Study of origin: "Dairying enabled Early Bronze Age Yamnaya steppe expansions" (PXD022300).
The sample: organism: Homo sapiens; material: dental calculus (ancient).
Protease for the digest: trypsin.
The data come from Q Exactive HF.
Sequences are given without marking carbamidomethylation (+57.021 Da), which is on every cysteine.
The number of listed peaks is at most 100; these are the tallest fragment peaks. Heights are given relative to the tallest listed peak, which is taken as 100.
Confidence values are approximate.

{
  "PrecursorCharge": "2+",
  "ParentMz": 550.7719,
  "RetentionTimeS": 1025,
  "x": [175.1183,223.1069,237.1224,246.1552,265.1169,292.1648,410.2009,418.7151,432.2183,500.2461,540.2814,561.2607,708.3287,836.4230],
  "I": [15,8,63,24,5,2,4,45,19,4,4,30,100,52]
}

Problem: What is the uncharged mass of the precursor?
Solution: Computed: 1099.529 Da. Method: (m/z − 1.00728) × 2.

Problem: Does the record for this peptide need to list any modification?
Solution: Nope.

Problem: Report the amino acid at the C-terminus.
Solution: R, that is, arginine.

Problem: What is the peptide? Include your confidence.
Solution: TYKFEGEAR
Assignment confidence: 99%
Alternative assignments: none in contention

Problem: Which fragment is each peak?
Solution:
y1 175.1183
a2 237.1224
y2 246.1552
b2 265.1169
internal YK 292.1648
y7-17^2 410.2009
y7^2 418.7151
y4 432.2183
y8^2 500.2461
b4 540.2814
y5 561.2607
y6 708.3287
y7 836.4230

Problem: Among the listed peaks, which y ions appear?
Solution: y1, y2, y4, y5, y6, y7 and y8.

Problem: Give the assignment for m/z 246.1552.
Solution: The ion y2 gives the peak at m/z 246.1552; it corresponds to the last 2 residues (AR), charge 1+.

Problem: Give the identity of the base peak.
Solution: Ion: y6. m/z: 708.3287. Corresponds to the last 6 residues (FEGEAR), charge 1+.